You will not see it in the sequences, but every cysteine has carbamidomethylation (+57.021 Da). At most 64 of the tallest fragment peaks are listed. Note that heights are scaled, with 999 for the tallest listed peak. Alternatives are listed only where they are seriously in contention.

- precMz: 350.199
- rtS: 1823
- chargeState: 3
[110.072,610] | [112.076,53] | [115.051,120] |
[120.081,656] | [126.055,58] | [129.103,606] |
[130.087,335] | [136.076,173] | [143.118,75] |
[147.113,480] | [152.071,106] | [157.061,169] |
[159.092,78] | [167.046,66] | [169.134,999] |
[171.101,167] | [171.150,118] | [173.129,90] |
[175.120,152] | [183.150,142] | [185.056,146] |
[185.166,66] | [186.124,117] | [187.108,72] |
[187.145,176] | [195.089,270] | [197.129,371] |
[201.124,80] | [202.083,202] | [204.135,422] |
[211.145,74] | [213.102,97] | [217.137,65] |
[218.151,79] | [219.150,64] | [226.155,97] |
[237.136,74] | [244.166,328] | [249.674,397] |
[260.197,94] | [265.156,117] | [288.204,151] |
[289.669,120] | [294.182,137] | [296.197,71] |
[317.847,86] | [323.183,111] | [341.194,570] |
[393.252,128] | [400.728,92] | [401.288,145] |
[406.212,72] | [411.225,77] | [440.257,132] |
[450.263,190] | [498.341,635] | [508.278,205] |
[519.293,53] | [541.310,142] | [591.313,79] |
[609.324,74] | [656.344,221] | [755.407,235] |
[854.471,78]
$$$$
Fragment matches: 147.11 [y1], 204.14 [y2], 341.19 [y3], 171.10 [y3^2], 541.31 [y5], 656.34 [y6], 755.41 [y7], 854.47 [y8], 317.85 [y9^3], 294.18 [b3], 393.25 [b4], 508.28 [b5], 609.32 [b6], 129.10 [y1-H2O], 130.09 [y1-NH3], 186.12 [y2-H2O], 187.11 [y2-NH3], 323.18 [y3-H2O], 591.31 [b6-H2O], 296.20 [int PVV], 411.23 [int PVVD], 110.07 [immonium H]
Rank 1: PPVVDTVHGK 99%
Species: Homo sapiens | Precursor neutral mass: 1047.575 Da

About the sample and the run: Source organism: Homo sapiens. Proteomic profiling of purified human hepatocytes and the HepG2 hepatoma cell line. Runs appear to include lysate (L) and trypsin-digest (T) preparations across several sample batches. Experimental condition: method: Q Exactive, LC-MS/MS. Fragmentation was carried out by HCD.